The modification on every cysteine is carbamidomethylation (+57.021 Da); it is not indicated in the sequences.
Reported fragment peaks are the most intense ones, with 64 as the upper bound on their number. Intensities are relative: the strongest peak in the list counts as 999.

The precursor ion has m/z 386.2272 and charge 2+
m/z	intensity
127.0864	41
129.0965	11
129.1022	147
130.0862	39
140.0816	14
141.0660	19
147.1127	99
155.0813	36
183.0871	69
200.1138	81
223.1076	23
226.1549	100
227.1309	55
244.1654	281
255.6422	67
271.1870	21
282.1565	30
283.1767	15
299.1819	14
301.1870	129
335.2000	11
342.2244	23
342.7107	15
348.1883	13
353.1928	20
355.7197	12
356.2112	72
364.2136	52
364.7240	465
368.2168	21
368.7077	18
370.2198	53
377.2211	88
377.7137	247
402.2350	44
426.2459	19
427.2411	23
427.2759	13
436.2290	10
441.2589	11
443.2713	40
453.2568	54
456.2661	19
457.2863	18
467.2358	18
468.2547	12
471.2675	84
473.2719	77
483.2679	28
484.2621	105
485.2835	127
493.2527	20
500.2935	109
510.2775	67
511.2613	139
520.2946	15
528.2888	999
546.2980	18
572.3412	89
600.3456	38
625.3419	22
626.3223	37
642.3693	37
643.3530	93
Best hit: [Carbamyl]-RVATGPK, probability 0.90
Precursor mass error: -0.1 ppm
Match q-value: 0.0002
Protein's organism: Trichoplusia ni
Order not shown by the fragments: none
Marked peaks:
y1 +K: 147.11
y2 +P: 244.17
y3 +G: 301.19
y4 +T: 402.24
y5 +A: 473.27
y6 +V: 572.34
b1 +[Carbamyl]-R: 200.11
b2 +V: 299.18
b3 +A: 370.22
b4 +T: 471.27
b5 +G: 528.29
b6 +P: 625.34
y1-H2O: 129.10
y1-NH3: 130.09
y2-H2O: 226.15
y3-H2O: 283.18
b2-NH3: 282.16
b3-NH3: 353.19
b4-H2O: 453.26
b4-H2O++: 227.13
b5-H2O: 510.28
b5-NH3: 511.26
b5-H2O++: 255.64
a2: 271.19
a3: 342.22
a4: 443.27
a5: 500.29
parent-H2O++: 377.22
parent-NH3++: 377.71
int(GP-CO): 127.09
int(GP): 155.08

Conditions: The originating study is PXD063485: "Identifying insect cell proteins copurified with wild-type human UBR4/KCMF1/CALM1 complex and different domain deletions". The specimen is from Trichoplusia ni. The sample: strain: High Five cells; material: purified recombinant human UBR4/KCMF1/CALM1 complex with copurified insect proteins; extract: HisTrap affinity and size-exclusion purification. The digest was prepared with trypsin. Acquisition: HCD on Orbitrap Exploris 480.